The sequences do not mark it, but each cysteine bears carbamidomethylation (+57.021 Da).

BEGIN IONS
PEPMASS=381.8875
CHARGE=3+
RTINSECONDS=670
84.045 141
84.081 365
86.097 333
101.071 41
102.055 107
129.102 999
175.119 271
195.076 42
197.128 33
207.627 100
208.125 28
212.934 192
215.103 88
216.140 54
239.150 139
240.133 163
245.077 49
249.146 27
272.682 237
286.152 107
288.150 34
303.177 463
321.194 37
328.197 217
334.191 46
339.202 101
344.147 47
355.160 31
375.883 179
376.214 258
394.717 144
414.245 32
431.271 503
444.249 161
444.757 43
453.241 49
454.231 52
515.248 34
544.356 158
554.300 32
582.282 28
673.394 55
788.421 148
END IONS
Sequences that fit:
  QKVDELKQR - 0.99
Modified residues: none
Molecular formula: C48H86N16O16
Mass error: -0.1 ppm
Cleavages seen: 7 of 8
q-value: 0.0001
From protein: Superoxide dismutase copper/zinc binding domain-containing protein (DPMN_117744, A0A9D4JL19)
Protein's organism: Dreissena polymorpha
Precursor neutral mass: 1142.641 Da
Order taken from the database: Q1-K2
Fragment matches:
y1+: 175.119
y2+: 303.177
y3+: 431.271
y3++: 216.140
y4+: 544.356
y4++: 272.682
y5+: 673.394
y6+: 788.421
y6++: 394.717
y7++: 444.249
y2-NH3+: 286.152
y3-NH3+: 414.245
y3-NH3++: 207.627
y5-H2O++: 328.197
b2-H2O+: 239.150
b2-NH3+: 240.133
b3-NH3+: 339.202
b4-H2O+: 453.241
b4-NH3+: 454.231
b5-H2O+: 582.282
a1+: 101.071
prec-H2O+++: 375.883
prec-NH3+++: 376.214
int. VD: 215.103
int. DE: 245.077
int. VDE: 344.147
Imm-E-H2O: 84.045
Imm-K-NH3: 84.081
Imm-L/I: 86.097
Imm-E: 102.055

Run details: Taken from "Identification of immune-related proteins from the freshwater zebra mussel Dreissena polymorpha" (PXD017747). The material is from Dreissena polymorpha. Enzyme: trypsin. MS instrument: Q Exactive HF.